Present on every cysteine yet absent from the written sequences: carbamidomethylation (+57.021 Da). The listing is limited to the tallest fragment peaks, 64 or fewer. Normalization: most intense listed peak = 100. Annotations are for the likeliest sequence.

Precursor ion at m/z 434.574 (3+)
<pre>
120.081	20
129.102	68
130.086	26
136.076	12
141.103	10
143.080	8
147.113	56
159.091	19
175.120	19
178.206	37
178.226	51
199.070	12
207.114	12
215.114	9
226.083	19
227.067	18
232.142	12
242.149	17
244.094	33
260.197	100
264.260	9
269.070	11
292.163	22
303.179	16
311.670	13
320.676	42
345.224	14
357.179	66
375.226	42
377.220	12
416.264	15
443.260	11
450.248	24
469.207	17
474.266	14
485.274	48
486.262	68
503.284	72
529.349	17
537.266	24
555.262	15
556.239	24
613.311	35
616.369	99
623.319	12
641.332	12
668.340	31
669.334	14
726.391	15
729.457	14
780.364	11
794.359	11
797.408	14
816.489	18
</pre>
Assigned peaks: {"147.113": "y1 +K", "260.197": "y2 +L", "375.226": "y3 +D", "503.284": "y4 +Q", "616.369": "y5 +I", "729.457": "y6 +I", "816.489": "y7 +S", "244.094": "b2 +QD", "129.102": "y1-H2O", "130.086": "y1-NH3", "485.274": "y4-H2O", "486.262": "y4-NH3", "226.083": "b2-H2O", "227.067": "b2-NH3", "469.207": "b3-NH3", "555.262": "b4-H2O", "556.239": "b4-NH3", "668.340": "b5-H2O", "242.149": "int(IQ)", "357.179": "int(IQD)", "443.260": "int(K(+114.04)SI)"}
Rank 1: QDK(+114.04)SIIQDLK, 99%
Modified residues: a diglycine remnant of ubiquitin on K3 | Monoisotopic mass: 1300.6987 Da | Matched intensity: 60% | Bond coverage: 8 of 9 | Protein match: Ubiquitin carboxyl-terminal hydrolase 24 (USP24, Q9UPU5) | Taxon: Homo sapiens | Measured neutral mass: 1300.700 Da

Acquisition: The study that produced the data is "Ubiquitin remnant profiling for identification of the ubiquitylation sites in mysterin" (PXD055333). Material from Homo sapiens was analysed. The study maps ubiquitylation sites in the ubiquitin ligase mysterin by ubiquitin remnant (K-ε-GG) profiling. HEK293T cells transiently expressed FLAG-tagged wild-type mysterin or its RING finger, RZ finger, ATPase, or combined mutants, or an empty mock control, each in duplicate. Recorded for this sample: strain: HEK293T; material: cells; genotype: mysterin RZ finger mutant (H4509A) overexpression; extract: K-ε-GG ubiquitin remnant peptide enrichment. Protease: trypsin. Tandem mass spectra were obtained on Orbitrap Fusion Lumos by means of HCD fragmentation.